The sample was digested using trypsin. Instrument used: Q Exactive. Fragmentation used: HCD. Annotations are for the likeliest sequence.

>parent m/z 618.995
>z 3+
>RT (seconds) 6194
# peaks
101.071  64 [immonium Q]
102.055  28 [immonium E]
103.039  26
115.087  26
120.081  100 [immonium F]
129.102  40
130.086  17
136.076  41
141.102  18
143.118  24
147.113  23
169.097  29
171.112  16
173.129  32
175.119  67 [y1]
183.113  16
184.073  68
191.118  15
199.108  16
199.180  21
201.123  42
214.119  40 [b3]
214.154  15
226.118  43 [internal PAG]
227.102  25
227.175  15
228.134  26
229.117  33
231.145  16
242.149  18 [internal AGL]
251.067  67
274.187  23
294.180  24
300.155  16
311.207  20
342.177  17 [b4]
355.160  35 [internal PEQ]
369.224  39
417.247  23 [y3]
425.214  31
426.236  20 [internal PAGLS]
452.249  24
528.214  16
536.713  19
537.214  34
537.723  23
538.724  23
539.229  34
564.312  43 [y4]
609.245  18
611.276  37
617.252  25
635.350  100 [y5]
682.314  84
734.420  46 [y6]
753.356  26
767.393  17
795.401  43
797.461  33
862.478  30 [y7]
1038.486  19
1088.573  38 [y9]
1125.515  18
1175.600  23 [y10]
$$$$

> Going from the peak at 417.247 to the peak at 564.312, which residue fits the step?
For a gap of 147.065, the match is phenylalanine (F), with residue mass 147.068.

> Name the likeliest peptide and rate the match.
1. GGVQPAGLSPEQVAFLER (prob. 0.99)

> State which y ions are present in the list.
y1, y3, y4, y5, y6, y7, y9 and y10.

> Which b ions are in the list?
b3 and b4.

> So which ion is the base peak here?
The peak at m/z 120.081 is the ion immonium F, which here means the immonium ion of phenylalanine.

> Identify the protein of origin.
Uncharacterized protein (D9Q98_005323, A0A9D4TLV4), residues 486 to 503.